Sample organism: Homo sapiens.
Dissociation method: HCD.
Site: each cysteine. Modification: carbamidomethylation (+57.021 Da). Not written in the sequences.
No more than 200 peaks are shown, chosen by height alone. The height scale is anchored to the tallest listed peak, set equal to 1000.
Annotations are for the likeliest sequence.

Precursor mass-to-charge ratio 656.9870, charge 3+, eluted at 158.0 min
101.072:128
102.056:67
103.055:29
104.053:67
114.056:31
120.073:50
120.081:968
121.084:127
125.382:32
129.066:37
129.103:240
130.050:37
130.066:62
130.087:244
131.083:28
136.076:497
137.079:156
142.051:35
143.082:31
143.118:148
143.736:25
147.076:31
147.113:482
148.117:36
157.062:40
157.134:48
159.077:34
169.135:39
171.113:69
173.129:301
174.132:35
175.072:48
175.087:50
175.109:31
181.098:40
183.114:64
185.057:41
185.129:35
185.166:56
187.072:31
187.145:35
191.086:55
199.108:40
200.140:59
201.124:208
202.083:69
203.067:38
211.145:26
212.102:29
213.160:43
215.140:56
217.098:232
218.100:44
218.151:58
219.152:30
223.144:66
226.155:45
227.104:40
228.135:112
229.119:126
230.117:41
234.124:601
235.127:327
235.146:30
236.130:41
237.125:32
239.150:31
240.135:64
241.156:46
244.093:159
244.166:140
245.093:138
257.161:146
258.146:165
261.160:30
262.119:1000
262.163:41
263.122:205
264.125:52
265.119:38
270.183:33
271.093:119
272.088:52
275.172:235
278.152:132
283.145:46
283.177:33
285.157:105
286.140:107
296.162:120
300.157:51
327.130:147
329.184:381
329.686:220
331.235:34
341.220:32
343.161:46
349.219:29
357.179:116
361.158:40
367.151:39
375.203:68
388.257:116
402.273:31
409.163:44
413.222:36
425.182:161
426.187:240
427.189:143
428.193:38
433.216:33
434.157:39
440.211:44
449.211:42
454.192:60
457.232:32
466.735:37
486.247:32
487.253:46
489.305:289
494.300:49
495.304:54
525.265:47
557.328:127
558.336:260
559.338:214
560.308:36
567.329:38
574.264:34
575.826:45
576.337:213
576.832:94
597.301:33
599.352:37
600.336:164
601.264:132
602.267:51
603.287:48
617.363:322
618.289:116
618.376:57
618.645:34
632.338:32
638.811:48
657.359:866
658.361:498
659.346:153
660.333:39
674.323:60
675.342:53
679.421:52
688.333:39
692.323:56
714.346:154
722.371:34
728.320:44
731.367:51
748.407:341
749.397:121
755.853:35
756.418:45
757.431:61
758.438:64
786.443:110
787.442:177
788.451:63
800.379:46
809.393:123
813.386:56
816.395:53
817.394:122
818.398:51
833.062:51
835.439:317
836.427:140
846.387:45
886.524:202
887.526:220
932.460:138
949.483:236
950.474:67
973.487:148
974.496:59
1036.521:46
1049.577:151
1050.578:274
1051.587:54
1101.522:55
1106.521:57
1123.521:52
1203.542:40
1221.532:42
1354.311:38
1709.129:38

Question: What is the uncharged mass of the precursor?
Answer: 1967.939 Da. Working: subtract the proton mass 1.00728 from the m/z, then multiply by 3.

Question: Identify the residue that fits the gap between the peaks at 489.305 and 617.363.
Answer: It works out to 128.058, which fits glutamine (Q) (residue mass 128.059).

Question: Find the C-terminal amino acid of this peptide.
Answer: Lysine, K.

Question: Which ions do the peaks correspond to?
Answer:
101.072: imm(Q)
104.053: imm(M)
120.081: imm(F)
121.084: imm(F) isotope
129.103: y1-H2O
130.087: y1-NH3
143.118: internal LG-CO
147.076: internal SS-CO
147.113: y1
148.117: y1 isotope
157.062: internal SS-H2O
157.134: internal AL-CO
159.077: internal DA-CO
171.113: internal LG
175.072: internal SS
185.057: internal DS-H2O
185.129: internal AL
187.072: internal DA
187.145: internal TI-CO
200.140: internal NL-CO
201.124: internal LD-CO
202.083: internal SN
203.067: internal DS
215.140: internal TI
228.135: internal NL
229.119: internal LD
234.124: a2
244.093: internal GDA
245.093: b2-NH3
257.161: y2-H2O
258.146: y2-NH3
262.119: b2
263.122: b2 isotope
264.125: b2 2nd isotope
275.172: y2
285.157: internal NLG
286.140: internal LGD
300.157: internal DAL
357.179: internal LGDA
361.158: internal MQT
375.203: b3
388.257: y3
466.735: y8-NH3 2+
489.305: y4
599.352: y5-H2O
600.336: y5-NH3
601.264: b6-NH3
602.267: b6-NH3 isotope
617.363: y5
618.289: b6
714.346: b7-NH3
731.367: b7
748.407: y6
835.439: y7
932.460: y8-NH3
949.483: y8
1036.521: y9
1106.521: y10-NH3
1203.542: b12-H2O
1221.532: b12

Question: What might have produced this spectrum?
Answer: FNLGDALDSSNSMQTIQK
Confidence in the match: confident
Other candidates: none in contention

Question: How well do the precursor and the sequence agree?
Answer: Error +6.8 ppm vs. calculated m/z 656.9826.

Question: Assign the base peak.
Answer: You are looking at b2 at m/z 262.119, which corresponds to the first 2 residues (FN), charge 1+.